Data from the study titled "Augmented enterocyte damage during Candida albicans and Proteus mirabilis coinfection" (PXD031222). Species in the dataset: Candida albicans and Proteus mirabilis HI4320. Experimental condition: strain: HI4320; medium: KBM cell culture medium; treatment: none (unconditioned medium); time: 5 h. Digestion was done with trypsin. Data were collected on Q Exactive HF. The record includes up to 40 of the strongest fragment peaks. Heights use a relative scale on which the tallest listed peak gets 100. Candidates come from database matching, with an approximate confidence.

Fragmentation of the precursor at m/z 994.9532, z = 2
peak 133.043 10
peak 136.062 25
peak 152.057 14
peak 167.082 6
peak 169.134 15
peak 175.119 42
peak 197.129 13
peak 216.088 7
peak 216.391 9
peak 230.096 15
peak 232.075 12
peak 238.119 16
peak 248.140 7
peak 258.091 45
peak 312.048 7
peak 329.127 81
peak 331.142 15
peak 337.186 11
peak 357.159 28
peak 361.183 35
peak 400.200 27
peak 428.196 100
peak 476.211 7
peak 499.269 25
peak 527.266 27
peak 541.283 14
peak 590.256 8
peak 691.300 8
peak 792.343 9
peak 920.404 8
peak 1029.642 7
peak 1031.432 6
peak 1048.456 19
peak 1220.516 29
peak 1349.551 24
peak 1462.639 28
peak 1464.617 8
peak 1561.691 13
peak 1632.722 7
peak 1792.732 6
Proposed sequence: VPC(cam)AVIEGDQQTTNDADR [secure, 99%]
Chemical formula: C79H129N25O33S | Calculated monoisotopic mass: 1987.8905 Da | Bond coverage: 14 of 17 | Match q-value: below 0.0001 | From protein: Hydrogenase maturation factor HypB (hypB, B4F2X3) | Protein positions: 240-257 | Protein's organism: Proteus mirabilis | Observed mass: 1987.892 Da
Marked peaks:
133.043: Imm-C(cam)
169.134: a2
175.119: y1
197.129: b2
230.096: int PC(cam)-CO
232.075: int C(cam)A
258.091: int PC(cam)
329.127: int PC(cam)A
331.142: int C(cam)AV
357.159: b3
361.183: y3
400.200: a4
428.196: b4
476.211: y4
499.269: a5
527.266: b5
541.283: int PC(cam)AVI
590.256: y5
691.300: y6
792.343: y7
920.404: y8
1031.432: y9-NH3
1048.456: y9
1220.516: y11
1349.551: y12
1462.639: y13
1561.691: y14
1632.722: y15